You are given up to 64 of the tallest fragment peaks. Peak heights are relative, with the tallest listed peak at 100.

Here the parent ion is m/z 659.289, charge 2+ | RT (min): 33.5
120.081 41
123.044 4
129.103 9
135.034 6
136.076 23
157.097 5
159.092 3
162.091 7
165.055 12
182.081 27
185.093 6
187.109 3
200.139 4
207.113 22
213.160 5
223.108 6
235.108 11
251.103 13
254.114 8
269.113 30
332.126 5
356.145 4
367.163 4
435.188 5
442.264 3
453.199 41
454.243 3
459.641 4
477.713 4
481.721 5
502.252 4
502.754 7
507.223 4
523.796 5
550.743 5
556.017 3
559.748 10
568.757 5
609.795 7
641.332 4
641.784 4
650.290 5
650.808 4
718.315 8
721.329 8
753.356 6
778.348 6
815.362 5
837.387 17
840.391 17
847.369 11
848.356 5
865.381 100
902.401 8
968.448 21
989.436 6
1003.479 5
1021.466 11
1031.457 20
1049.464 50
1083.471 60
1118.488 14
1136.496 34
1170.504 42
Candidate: FSDQSRGSPSSY [very strong]
Modified residues: none; Elemental formula: C55H80N16O22; Calculated monoisotopic mass: 1316.5633 Da; Matched intensity: 80%; Bonds covered: 11 of 11; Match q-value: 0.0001; Source protein: Serine/threonine-protein kinase SIK3 (SIK3, Q9Y2K2); Protein positions: 895-906; Protein's organism: Homo sapiens; Residues the ladder does not order: none
Peak assignments:
immonium F	120.081
immonium Y	136.076
int. SP-CO	157.097
y1	182.081
int. SP	185.093
a2	207.113
b2	235.108
y2-H2O	251.103
y2	269.113
b3-H2O	332.126
y3	356.145
y4-H2O	435.188
y4	453.199
b9^2+	481.721
b11-H2O^2+	559.748
b11^2+	568.757
prec-H2O^2+	650.290
b6	721.329
y7	753.356
b7	778.348
a8	837.387
y8	840.391
b8-H2O	847.369
b8-NH3	848.356
b8	865.381
y9	968.448
a10	1021.466
b10-H2O	1031.457
b10	1049.464
y10	1083.471
b11-H2O	1118.488
b11	1136.496
y11	1170.504

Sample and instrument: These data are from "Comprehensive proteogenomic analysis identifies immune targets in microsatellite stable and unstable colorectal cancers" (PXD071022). The sample was obtained from Homo sapiens. Sample details: material: primary tumor tissue (colon); clinical group: colorectal adenocarcinoma; extract: HLA class I peptides (W6/32 immunoprecipitation). The experiment did not involve protease digestion of the sample. What were the spectra measured on? Orbitrap Ascend.